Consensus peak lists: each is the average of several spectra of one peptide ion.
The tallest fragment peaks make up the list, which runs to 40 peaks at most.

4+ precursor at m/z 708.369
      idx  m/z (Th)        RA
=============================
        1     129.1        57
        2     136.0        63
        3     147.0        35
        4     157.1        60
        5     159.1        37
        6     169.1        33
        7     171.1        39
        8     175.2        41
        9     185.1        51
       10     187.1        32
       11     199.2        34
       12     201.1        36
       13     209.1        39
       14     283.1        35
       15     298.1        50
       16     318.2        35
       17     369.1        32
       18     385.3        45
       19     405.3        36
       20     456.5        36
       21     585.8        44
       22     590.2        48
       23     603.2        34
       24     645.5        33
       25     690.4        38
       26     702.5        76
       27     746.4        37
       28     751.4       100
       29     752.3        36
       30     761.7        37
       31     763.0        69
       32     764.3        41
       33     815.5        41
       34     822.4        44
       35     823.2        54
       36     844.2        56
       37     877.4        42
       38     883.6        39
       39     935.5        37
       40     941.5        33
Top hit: VGQEASLEQWLLHPPPLLAGEDQFR, 90%
PTMs: none | Chemical formula: C129H196N34O38 | Theoretical neutral mass: 2829.4450 Da | Cleavages seen: 6 of 24
Fragment annotation:
175.2  y1
751.4  y6
822.4  y7
935.5  y8
157.1  b2
746.4  b13++
129.1  a2
159.1  imm(W)
752.3  y6 isotope

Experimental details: The sample derives from Zea mays. Spectra were acquired by HCD fragmentation. Fragment m/z values are accurate only to about 0.5.